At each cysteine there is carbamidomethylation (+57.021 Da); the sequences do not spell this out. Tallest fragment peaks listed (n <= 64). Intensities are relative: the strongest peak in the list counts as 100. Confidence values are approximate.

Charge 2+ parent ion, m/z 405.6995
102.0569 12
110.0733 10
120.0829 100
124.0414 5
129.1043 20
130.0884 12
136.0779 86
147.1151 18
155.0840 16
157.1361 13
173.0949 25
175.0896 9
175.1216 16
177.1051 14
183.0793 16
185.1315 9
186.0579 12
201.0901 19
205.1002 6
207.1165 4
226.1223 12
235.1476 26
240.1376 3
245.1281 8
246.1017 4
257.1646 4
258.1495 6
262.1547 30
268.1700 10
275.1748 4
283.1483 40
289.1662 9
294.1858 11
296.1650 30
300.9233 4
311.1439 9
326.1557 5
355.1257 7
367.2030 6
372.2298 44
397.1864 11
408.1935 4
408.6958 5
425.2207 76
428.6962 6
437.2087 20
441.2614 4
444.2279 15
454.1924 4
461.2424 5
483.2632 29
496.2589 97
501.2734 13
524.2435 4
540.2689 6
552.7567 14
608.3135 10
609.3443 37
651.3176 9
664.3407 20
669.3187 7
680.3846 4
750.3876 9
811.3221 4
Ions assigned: nothing assigned
Rank 1: unknown
Measured neutral mass: 809.384 Da

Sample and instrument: The sample: material: bacterial cells; medium: meat simulation medium; time: exponential growth phase. Protease for the digest: trypsin. The spectra come from Q Exactive HF-X, and fragmentation was by HCD.